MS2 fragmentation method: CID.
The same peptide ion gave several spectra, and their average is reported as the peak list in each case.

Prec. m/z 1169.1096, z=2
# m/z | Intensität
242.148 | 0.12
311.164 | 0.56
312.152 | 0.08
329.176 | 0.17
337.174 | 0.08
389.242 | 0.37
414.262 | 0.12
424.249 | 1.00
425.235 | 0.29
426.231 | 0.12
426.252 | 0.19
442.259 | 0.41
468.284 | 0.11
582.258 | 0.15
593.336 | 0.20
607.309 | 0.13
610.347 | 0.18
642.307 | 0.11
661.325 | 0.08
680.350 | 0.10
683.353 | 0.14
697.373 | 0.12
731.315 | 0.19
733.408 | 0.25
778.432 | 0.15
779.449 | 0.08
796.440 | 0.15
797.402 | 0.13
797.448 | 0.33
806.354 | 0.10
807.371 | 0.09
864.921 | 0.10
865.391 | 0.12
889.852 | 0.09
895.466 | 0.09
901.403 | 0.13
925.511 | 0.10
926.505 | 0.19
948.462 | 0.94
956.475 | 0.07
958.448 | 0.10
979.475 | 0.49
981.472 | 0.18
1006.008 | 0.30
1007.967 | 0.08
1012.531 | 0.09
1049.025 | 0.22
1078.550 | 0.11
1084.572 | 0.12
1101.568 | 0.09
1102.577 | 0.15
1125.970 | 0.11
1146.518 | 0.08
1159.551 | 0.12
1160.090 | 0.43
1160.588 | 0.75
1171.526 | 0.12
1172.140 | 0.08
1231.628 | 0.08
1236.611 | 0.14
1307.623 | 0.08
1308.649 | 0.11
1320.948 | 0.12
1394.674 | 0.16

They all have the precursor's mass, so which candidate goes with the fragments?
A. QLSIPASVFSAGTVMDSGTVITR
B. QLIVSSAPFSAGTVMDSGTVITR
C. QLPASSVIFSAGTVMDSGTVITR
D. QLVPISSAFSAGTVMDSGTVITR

A fits best.

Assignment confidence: 99%
Peak labels: 242.148 is b2, 311.164 is b3-H2O, 312.152 is b3-NH3, 329.176 is b3, 389.242 is y3, 414.262 is a4, 424.249 is b4-H2O, 425.235 is b4-NH3, 426.231 is b4-NH3 isotope, 442.259 is b4, 593.336 is b6-NH3, 610.347 is b6, 680.350 is b7-NH3, 697.373 is b7, 733.408 is y7, 778.432 is b8-H2O, 796.440 is b8, 925.511 is b9-H2O, 926.505 is b9-NH3, 948.462 is y19++, 979.475 is y9, 1012.531 is b10-H2O, 1078.550 is y10, 1084.572 is b11-NH3, 1101.568 is b11, 1160.090 is precursor-H2O++, 1160.588 is precursor-NH3++, 1236.611 is y12, 1307.623 is y13, 1394.674 is y14